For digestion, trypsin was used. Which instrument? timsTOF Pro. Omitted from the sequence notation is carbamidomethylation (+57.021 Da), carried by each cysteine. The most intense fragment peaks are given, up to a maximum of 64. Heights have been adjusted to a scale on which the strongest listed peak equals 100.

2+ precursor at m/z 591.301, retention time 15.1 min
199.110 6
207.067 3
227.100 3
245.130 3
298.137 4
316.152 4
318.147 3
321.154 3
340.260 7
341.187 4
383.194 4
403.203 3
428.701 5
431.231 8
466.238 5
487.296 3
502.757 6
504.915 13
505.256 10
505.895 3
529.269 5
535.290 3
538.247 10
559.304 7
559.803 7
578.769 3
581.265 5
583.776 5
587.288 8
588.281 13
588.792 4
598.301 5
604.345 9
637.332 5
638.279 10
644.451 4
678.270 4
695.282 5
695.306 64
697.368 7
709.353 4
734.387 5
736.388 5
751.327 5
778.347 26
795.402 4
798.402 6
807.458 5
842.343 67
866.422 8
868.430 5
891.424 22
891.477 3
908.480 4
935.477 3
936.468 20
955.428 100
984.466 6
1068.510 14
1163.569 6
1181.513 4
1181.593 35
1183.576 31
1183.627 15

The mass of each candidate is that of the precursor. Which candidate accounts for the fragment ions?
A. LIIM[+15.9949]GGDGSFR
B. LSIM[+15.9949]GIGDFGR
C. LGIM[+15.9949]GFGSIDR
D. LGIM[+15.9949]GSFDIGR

Answer: A, LIIM[+15.9949]GGDGSFR. Totals of matched b and y ions: 9 for A, 1 for B, 2 for C and 2 for D.

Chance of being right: 99%
Peak annotations:
| m/z | ion |
|---|---|
| 466.24 | y(4) |
| 581.27 | y(5) |
| 638.28 | y(6) |
| 695.31 | y(7) |
| 842.34 | y(8) |
| 955.43 | y(9) |
| 1068.51 | y(10) |
| 340.26 | b(3) |
| 487.30 | b(4) |
| 778.35 | y(8)-CH4SO |
| 891.42 | y(9)-CH4SO |
| 559.30 | precursor-CH4SO 2+ |
| 1181.59 | precursor |
| 318.15 | int IM[+15.9949]G |
| 431.23 | int IIM[+15.9949]G |
| 559.80 | precursor-CH4SO 2+ M+1 |